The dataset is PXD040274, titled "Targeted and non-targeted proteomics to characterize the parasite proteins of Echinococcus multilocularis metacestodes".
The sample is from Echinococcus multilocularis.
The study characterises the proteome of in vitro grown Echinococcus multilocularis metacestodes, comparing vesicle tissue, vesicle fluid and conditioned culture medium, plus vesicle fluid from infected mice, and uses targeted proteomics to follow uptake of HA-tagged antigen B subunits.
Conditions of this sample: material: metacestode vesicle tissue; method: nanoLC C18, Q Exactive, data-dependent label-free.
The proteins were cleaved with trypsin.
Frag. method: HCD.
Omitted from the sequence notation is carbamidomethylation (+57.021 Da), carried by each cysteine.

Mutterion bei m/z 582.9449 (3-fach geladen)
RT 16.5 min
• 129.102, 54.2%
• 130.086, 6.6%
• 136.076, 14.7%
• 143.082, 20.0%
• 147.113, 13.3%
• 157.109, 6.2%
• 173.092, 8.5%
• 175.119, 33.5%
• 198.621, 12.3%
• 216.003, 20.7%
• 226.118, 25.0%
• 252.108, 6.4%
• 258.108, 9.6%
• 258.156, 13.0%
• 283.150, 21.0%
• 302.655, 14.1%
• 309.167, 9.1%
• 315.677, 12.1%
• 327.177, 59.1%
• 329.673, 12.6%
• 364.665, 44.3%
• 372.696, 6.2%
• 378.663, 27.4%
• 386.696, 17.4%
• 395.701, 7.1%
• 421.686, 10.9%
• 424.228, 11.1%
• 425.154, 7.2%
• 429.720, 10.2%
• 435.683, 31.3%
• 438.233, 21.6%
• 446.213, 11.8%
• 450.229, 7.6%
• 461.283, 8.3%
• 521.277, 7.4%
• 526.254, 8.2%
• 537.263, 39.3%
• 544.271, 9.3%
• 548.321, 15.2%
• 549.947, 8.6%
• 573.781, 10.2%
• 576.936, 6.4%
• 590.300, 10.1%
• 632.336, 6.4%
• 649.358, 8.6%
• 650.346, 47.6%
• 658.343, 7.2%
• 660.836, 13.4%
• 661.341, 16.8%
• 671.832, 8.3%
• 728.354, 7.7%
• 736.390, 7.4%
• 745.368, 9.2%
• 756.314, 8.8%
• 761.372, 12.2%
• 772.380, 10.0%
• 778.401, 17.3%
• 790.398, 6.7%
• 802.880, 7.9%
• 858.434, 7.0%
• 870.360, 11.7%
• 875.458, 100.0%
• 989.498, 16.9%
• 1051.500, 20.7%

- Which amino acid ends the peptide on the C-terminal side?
  That is lysine (K).

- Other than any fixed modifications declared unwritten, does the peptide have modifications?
  No, there is none to report.

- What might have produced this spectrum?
  AADFYKGEESTSSARK, good, 90%

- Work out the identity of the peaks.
  y(1)-H2O: 129.10
y(1)-NH3: 130.09
Imm-Y: 136.08
b(2): 143.08
y(1): 147.11
b(3): 258.11
y(4): 461.28
y(10)(2+): 526.25
y(5): 548.32
y(11)(2+): 590.30
y(6)-NH3: 632.34
y(6): 649.36
y(12)(2+): 671.83
y(7): 736.39
y(13)(2+): 745.37
y(14)(2+): 802.88
y(10): 1051.50